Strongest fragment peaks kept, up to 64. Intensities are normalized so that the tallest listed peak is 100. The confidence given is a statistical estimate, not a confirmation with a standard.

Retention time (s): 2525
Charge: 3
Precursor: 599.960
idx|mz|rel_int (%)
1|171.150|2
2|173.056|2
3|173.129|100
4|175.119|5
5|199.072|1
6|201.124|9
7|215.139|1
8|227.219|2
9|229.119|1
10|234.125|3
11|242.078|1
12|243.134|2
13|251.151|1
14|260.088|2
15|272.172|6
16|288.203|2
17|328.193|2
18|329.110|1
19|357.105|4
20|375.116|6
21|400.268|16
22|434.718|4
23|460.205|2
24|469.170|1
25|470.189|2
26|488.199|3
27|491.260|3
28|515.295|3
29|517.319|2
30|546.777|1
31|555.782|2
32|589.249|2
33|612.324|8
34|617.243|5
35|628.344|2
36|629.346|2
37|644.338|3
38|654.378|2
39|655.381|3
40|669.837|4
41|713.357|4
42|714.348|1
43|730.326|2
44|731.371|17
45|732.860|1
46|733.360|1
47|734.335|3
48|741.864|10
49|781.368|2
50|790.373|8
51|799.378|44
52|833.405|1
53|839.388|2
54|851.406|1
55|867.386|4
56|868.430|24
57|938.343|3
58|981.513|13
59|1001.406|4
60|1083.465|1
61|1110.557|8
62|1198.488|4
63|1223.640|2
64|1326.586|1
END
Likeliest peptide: SIN(deam)GSDLELHSEDKPR (prob. 0.99)
Mods: deamidation on N3; Protein: Caprin-2 (caprin2, Q5RJ80); Residues: 502-517; Order not shown by the fragments: S1-I2
Marked peaks:
- 175.119: y1+
- 272.172: y2+
- 400.268: y3+
- 515.295: y4+
- 644.338: y5+
- 731.371: y6+
- 868.430: y7+
- 434.718: y7++
- 981.513: y8+
- 491.260: y8++
- 1110.557: y9+
- 555.782: y9++
- 1223.640: y10+
- 612.324: y10++
- 669.837: y11++
- 713.357: y12++
- 741.864: y13++
- 799.378: y14++
- 201.124: b2+
- 460.205: b5+
- 714.348: y6-NH3+
- 851.406: y7-NH3+
- 546.777: y9-H2O++
- 732.860: y13-H2O++
- 790.373: y14-H2O++
- 173.129: a2+
- 173.056: N(deam)G internal
- 215.139: LE-CO internal
- 229.119: IN(deam) internal
- 242.078: N(deam)GS-H2O internal
- 243.134: LE internal
- 251.151: LH internal
- 260.088: N(deam)GS internal
- 375.116: N(deam)GSD internal
- 469.170: HSED internal
- 733.360: y13-H2O++ 13C

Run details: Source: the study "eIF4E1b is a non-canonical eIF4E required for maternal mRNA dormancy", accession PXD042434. The sample material stems from Danio rerio. Enzyme: trypsin. For these spectra the fragmentation method was HCD.